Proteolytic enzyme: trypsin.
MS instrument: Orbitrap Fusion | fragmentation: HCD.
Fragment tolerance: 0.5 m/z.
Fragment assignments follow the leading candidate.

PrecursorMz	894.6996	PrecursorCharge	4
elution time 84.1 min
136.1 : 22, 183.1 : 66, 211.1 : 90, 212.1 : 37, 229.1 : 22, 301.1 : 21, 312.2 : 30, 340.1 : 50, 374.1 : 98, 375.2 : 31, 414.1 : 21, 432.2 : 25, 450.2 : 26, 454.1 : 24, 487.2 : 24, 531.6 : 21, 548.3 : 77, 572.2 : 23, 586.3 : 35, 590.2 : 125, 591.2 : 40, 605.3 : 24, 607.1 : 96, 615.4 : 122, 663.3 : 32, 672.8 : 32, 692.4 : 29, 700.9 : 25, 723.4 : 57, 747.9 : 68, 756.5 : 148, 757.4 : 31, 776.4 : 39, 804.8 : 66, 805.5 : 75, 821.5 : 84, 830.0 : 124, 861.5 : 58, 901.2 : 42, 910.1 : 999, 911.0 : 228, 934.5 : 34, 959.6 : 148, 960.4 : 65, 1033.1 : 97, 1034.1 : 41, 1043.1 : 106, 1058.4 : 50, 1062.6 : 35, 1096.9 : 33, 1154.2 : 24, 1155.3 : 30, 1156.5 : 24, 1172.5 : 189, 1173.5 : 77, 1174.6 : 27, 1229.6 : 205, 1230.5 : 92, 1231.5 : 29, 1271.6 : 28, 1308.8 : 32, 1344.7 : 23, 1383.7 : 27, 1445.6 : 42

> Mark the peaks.
548.3: y4, 663.3: y5 +D, 776.4: y6 +L, 1229.6: y10, 615.4: y10^2+, 1344.7: y11 +D, 672.8: y11^2+, 1445.6: y12 +T, 723.4: y12^2+, 861.5: y14^2+ +LY, 910.1: y15^2+ +P, 607.1: y15^3+, 959.6: y16^2+ +V, 1033.1: y17^2+ +F, 1096.9: y18^2+ +Q, 1154.2: y19^2+ +N, 1043.1: y26^3+, 450.2: b5, 1058.4: b10, 1172.5: b11 +N, 1383.7: b13 +PN, 692.4: b13^2+, 756.5: b14^2+ +Q, 830.0: b15^2+ +F, 301.1: b4-H2O, 432.2: b5-H2O, 136.1: imm. Y, 1173.5: b11 13C, 1230.5: y10 13C

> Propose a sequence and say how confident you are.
{"SSSGMPIRIENPNQFVPLYTDPQEVLDMRNK": 0.99}